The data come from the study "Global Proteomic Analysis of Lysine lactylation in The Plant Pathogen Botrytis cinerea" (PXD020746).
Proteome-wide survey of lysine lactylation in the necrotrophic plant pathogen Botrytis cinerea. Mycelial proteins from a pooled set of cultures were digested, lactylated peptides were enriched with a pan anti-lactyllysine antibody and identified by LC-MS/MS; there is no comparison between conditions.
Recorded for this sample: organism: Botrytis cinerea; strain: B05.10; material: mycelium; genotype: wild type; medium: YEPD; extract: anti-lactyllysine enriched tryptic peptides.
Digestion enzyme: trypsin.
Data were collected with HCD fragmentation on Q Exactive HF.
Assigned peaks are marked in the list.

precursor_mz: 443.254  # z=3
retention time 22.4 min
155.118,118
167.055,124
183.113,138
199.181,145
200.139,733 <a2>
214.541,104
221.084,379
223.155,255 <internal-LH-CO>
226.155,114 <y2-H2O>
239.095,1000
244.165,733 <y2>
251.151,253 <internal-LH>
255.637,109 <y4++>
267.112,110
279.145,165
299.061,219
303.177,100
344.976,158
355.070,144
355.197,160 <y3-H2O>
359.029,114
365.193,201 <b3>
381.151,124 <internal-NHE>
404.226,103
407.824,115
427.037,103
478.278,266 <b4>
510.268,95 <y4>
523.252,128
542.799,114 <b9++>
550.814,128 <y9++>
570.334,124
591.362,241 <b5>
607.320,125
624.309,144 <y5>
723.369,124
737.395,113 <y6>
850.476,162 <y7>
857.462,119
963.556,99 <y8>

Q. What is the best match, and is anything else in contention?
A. NLHILLNHEPK
Assignment confidence: 99%

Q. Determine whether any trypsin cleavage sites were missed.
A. None present.

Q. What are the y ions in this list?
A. y2, y4, y5, y6, y7, y8 and y9.